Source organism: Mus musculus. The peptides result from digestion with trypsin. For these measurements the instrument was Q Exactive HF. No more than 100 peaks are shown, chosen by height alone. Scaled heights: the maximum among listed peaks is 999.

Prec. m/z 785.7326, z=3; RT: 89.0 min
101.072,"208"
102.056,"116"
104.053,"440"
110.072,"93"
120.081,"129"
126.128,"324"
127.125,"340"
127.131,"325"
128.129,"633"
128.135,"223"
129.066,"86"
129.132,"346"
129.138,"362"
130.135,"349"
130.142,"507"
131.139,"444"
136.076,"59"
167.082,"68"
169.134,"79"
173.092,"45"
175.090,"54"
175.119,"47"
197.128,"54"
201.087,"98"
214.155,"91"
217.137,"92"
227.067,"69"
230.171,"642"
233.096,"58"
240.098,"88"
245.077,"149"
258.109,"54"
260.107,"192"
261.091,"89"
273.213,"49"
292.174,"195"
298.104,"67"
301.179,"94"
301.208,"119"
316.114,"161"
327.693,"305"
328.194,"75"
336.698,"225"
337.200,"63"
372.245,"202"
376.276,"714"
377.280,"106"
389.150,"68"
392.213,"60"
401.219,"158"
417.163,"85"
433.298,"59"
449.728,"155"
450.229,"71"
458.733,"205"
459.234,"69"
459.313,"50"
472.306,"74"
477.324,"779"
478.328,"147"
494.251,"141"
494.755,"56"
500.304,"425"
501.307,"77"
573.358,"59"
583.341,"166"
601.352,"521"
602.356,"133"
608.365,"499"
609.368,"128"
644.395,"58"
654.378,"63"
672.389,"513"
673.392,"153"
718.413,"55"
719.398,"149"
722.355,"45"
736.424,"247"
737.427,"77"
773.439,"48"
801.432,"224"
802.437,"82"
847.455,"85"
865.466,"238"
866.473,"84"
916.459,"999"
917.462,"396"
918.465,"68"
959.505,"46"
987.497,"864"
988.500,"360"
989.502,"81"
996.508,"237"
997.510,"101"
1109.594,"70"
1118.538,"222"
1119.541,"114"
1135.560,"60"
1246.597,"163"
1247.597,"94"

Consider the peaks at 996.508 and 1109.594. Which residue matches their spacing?
Measured gap 113.086 versus residue mass 113.084: a match to leucine or isoleucine (L/I).

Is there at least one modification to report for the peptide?
Yes. To be listed: a TMT 6/10/11-plex tag on the N-terminus and a TMT 6/10/11-plex tag on K17.

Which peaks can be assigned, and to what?
| m/z | ion |
|---|---|
| 376.276 | y1 +K[TMT6plex] |
| 477.324 | y2 +T |
| 608.365 | y3 +M |
| 736.424 | y4 +Q |
| 865.466 | y5 +E |
| 996.508 | y6 +M |
| 1109.594 | y7 +I |
| 301.208 | b1 +[TMT6plex]-A |
| 372.245 | b2 +A |
| 500.304 | b3 +Q |
| 601.352 | b4 +T |
| 672.389 | b5 +A |
| 801.432 | b6 +E |
| 916.459 | b7 +D |
| 987.497 | b8 +A |
| 1118.538 | b9 +M |
| 1246.597 | b10 +Q |
| 459.313 | y2-H2O |
| 718.413 | y4-H2O |
| 719.398 | y4-NH3 |
| 847.455 | y5-H2O |
| 583.341 | b4-H2O |
| 654.378 | b5-H2O |
| 273.213 | a1 |
| 472.306 | a3 |
| 573.358 | a4 |
| 644.395 | a5 |
| 773.439 | a6 |
| 959.505 | a8 |
| 173.092 | int. TA |
| 201.087 | int. AE |
| 227.067 | int. ED-H2O |
| 233.096 | int. MT |
| 240.098 | int. EQ-H2O |
| 245.077 | int. ED |
| 258.109 | int. EQ |
| 260.107 | int. MQ |
| 261.091 | int. ME |
| 298.104 | int. AED-H2O |
| 316.114 | int. AED |
| 389.150 | int. MEQ |
| 417.163 | int. TAED |
| 101.072 | imm. Q |
| 102.056 | imm. E |
| 104.053 | imm. M |
| 230.171 | intact tag |
| 126.128 | reporter ion |
| 127.125 | reporter ion |
| 127.131 | reporter ion |
| 128.129 | reporter ion |
| 128.135 | reporter ion |
| 129.132 | reporter ion |
| 129.138 | reporter ion |
| 130.135 | reporter ion |
| 130.142 | reporter ion |
| 131.139 | reporter ion |
| 377.280 | y1 13C |
| 478.328 | y2 13C |
| 501.307 | b3 13C |
| 602.356 | b4 13C |
| 609.368 | y3 13C |
| 673.392 | b5 13C |
| 737.427 | y4 13C |
| 802.437 | b6 13C |
| 866.473 | y5 13C |
| 917.462 | b7 13C |
| 918.465 | b7 13C2 |
| 988.500 | b8 13C |
| 989.502 | b8 13C2 |
| 997.510 | y6 13C |
| 1119.541 | b9 13C |
| 1247.597 | b10 13C |

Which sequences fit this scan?
[TMT6plex]-AAQTAEDAMQIMEQMTK[TMT6plex]
Chance of being right: 99%